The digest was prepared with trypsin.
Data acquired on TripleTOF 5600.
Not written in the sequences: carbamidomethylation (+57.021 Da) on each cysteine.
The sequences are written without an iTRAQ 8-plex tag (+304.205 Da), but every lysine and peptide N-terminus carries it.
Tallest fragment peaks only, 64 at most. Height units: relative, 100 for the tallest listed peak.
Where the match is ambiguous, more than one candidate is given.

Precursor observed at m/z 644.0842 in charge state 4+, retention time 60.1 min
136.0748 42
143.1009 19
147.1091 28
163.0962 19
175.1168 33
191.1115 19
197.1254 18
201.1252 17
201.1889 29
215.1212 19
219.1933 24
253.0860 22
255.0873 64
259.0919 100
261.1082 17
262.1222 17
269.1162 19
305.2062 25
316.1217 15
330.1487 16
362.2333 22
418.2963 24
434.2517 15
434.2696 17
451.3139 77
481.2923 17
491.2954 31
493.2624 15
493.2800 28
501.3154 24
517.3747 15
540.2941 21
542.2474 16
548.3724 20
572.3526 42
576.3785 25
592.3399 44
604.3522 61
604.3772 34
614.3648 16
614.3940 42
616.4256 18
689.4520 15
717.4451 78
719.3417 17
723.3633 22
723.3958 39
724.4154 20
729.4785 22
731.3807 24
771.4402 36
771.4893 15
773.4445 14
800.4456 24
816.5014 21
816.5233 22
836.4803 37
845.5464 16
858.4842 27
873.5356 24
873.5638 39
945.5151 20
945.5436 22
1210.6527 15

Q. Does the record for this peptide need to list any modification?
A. Negative.

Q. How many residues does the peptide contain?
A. Length: 17 residues.

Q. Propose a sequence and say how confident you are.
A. GMVMLINFAFSEEGEYK - 99%

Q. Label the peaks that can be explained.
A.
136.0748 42 imm(Y)
143.1009 19 n/a
147.1091 28 n/a
163.0962 19 n/a
175.1168 33 n/a
191.1115 19 n/a
197.1254 18 n/a
201.1252 17 n/a
201.1889 29 n/a
215.1212 19 n/a
219.1933 24 n/a
253.0860 22 n/a
255.0873 64 n/a
259.0919 100 n/a
261.1082 17 n/a
262.1222 17 n/a
269.1162 19 n/a
305.2062 25 n/a
316.1217 15 n/a
330.1487 16 n/a
362.2333 22 b1
418.2963 24 n/a
434.2517 15 n/a
434.2696 17 n/a
451.3139 77 y1
481.2923 17 n/a
491.2954 31 n/a
493.2624 15 n/a
493.2800 28 b2
501.3154 24 n/a
517.3747 15 n/a
540.2941 21 n/a
542.2474 16 n/a
548.3724 20 n/a
572.3526 42 n/a
576.3785 25 n/a
592.3399 44 b3
604.3522 61 n/a
604.3772 34 n/a
614.3648 16 n/a
614.3940 42 n/a
616.4256 18 n/a
689.4520 15 n/a
717.4451 78 n/a
719.3417 17 n/a
723.3633 22 n/a
723.3958 39 b4
724.4154 20 n/a
729.4785 22 n/a
731.3807 24 n/a
771.4402 36 n/a
771.4893 15 n/a
773.4445 14 n/a
800.4456 24 y4
816.5014 21 n/a
816.5233 22 n/a
836.4803 37 b5
845.5464 16 n/a
858.4842 27 n/a
873.5356 24 n/a
873.5638 39 n/a
945.5151 20 n/a
945.5436 22 n/a
1210.6527 15 b8
Probably mixed in: EGLLVGISSGAAAAAAIR, 3+, precursor 644.36. Ions: 175.1168 is y1 | 501.3154 is y5 | 572.3526 is y6 | 717.4451 is b4 | 858.4842 is y10 | 873.5356 is b6 | 945.5151 is y11